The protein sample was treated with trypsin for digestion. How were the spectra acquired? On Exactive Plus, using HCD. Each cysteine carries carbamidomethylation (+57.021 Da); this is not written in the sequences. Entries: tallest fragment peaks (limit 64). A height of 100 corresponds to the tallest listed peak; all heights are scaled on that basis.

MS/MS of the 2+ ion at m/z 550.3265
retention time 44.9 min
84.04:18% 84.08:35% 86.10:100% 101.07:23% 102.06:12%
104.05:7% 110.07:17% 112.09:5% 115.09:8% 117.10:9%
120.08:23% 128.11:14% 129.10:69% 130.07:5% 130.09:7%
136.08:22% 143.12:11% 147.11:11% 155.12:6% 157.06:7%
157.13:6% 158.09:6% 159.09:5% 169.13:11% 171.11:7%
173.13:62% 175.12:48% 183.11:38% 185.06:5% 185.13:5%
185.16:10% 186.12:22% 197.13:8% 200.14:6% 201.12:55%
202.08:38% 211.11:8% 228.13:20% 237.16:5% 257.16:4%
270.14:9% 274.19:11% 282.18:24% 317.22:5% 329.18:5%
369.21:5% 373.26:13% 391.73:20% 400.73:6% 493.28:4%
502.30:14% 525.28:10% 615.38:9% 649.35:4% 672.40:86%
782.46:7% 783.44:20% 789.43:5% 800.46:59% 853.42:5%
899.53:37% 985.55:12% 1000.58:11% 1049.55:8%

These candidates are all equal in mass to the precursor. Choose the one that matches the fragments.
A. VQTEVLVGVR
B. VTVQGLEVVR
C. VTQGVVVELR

Option B. The number of matched b and y ions is 5 for A, 11 for B and 6 for C.

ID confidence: 99%
Peak annotations: 175.12 is y1, 274.19 is y2, 373.26 is y3, 502.30 is y4, 615.38 is y5, 672.40 is y6, 800.46 is y7, 400.73 is y7++, 899.53 is y8, 1000.58 is y9, 201.12 is b2, 158.09 is y1-NH3, 257.16 is y2-NH3, 782.46 is y7-H2O, 783.44 is y7-NH3, 391.73 is y7-H2O++, 183.11 is b2-H2O, 282.18 is b3-H2O, 173.13 is a2, 143.12 is internal-GL-CO, 171.11 is internal-GL, 200.14 is internal-VQ-CO, 228.13 is internal-VQ, 329.18 is internal-TVQ, 84.04 is E-H2O immonium, 86.10 is L/I immonium, 101.07 is Q immonium, 102.06 is E immonium, 112.09 is R-NH3 immonium